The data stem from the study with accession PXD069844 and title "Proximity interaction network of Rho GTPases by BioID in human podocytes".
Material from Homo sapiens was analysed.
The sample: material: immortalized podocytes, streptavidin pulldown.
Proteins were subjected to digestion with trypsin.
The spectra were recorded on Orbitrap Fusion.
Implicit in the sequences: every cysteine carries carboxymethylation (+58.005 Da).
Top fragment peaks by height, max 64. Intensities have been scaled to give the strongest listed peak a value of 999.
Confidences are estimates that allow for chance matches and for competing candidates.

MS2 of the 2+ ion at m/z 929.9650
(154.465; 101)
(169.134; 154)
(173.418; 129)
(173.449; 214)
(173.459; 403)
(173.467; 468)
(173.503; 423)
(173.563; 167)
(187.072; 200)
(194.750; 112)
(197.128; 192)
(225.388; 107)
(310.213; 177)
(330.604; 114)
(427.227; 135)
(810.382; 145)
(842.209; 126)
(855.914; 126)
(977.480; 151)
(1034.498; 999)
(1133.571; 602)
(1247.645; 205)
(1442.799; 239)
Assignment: GEETPVIVGSALCALEGR - toss-up
Ions assigned: y9+ at 977.48, y10+ at 1034.50, y11+ at 1133.57, b2+ at 187.07, PVI internal at 310.21